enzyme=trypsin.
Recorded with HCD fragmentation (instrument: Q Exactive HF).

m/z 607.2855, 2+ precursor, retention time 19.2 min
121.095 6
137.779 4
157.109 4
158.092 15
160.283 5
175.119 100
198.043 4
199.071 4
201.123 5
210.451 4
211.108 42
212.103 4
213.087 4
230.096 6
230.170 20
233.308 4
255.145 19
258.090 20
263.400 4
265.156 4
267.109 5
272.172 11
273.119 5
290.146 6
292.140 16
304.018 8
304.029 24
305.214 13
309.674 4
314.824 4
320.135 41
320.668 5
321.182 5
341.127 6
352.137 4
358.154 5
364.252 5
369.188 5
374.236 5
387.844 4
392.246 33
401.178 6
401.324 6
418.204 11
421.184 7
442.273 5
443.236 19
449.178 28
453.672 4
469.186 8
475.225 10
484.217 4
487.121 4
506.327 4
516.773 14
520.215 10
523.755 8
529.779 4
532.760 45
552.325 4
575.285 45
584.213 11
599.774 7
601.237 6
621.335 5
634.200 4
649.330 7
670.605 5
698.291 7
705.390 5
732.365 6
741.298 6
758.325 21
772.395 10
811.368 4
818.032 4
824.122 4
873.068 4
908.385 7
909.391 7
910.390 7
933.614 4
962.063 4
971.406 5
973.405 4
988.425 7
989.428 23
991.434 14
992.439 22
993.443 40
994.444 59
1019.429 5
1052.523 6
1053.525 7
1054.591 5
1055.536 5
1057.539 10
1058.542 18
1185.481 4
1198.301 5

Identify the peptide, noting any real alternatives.
(tmtpro)-SPC(cam)M(ox)QDR (95%)

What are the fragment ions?
175.119  y1
290.146  y2
418.204  y3
392.246  b1
649.330  b3
157.109  y1-H2O
158.092  y1-NH3
273.119  y2-NH3
401.178  y3-NH3
758.325  y6-CH4SO
732.365  b4-CH4SO
364.252  a1
621.335  a3
575.285  precursor-CH4SO 2+
305.214  intact tag

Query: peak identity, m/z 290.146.
Assignment for m/z 290.146: y2, i.e. the last 2 residues (DR), charge 1+.

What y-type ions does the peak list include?
y1, y2 and y3.